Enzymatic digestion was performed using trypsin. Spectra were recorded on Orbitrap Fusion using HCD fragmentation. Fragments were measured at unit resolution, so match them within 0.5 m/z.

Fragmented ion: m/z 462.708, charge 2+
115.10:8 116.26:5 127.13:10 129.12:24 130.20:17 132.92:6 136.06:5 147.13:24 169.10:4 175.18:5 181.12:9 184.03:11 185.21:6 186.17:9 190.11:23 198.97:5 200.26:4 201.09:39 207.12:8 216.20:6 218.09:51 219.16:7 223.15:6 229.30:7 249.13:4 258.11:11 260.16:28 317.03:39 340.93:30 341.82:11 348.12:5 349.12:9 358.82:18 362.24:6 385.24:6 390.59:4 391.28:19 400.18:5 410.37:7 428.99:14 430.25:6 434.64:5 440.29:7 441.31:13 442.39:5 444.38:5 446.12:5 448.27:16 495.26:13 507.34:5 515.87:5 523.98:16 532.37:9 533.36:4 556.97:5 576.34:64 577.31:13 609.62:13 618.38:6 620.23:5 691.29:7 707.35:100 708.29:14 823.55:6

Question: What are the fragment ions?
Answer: 147.13 = y1 +K, 391.28 = y3 +ML, 576.34 = y5 +GQ, 707.35 = y6 +M, 218.09 = b2 +GC(cam), 349.12 = b3 +M, 129.12 = y1-H2O, 190.11 = a2, 260.16 = y2 or y4²⁺, 577.31 = y5+i, 708.29 = y6+i

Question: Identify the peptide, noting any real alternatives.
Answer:
1. GC(cam)MGQMLK (confidence 0.99)

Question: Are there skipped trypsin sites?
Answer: No.

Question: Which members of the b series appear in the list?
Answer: b2 and b3.